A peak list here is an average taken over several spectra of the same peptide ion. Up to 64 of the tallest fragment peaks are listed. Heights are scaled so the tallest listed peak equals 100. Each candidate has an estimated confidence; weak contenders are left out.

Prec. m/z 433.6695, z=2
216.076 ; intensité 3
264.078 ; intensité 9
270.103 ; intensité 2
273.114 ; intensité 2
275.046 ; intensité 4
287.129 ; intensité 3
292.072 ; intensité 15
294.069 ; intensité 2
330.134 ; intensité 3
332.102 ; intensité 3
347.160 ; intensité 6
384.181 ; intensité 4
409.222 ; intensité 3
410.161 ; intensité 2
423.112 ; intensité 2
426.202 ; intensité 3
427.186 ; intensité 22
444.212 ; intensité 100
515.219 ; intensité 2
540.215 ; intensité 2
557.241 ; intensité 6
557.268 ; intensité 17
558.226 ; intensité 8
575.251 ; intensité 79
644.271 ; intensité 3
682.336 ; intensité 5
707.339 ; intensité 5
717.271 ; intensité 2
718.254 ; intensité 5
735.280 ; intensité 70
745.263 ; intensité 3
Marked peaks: 347.160: y3, 444.212: y4, 575.251: y5, 735.280: y6, 292.072: b2, 423.112: b3, 273.114: y2-17, 330.134: y3-17, 426.202: y4-18, 427.186: y4-17, 557.241: y5-18, 558.226: y5-17, 717.271: y6-18, 718.254: y6-17, 264.078: a2, 270.103: int(PGD)
Candidates:
1) MC(+57.02)MPGDR - 99%
Mods: carbamidomethylation on C2; Chemical formula: C32H55N11O11S3; Share of listed intensity explained: 85%; Bond coverage: 4 of 6; Stretches of unproven order: G5-R7

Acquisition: Sample origin: Zea mays. Fragmented by CID.